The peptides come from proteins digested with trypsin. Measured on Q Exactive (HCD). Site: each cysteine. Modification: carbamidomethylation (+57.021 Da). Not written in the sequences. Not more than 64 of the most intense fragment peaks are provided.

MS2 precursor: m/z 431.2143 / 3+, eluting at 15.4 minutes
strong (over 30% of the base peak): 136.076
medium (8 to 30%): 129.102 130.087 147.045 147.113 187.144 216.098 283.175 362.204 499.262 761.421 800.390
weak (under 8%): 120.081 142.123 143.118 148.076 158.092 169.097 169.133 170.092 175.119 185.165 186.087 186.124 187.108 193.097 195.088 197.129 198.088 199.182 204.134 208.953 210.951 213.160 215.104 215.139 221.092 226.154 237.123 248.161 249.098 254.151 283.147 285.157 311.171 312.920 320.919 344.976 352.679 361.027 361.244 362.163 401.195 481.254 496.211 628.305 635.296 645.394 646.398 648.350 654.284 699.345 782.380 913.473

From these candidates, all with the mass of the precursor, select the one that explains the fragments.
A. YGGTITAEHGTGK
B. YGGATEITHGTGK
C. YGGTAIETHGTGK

YGGTITAEHGTGK, option A. Match counts for b and y ions: 9 for A, 5 for B and 6 for C.

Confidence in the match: secure, 99%
Fragment annotation: y1 = 147.113 | y2 = 204.134 | y4 = 362.204 | y5 = 499.262 | y6 = 628.305 | y7 = 699.345 | y8 = 800.390 | y9 = 913.473 | b2 = 221.092 | y1-H2O = 129.102 | y1-NH3 = 130.087 | y2-H2O = 186.124 | y2-NH3 = 187.108 | y5-H2O = 481.254 | y8-H2O = 782.380 | a2 = 193.097 | internal-TI-CO = 187.144 | internal-HG = 195.088 | internal-TI-H2O = 197.129 | internal-GGT-H2O = 198.088 | internal-TI = 215.139 | internal-GGT = 216.098 | immonium Y = 136.076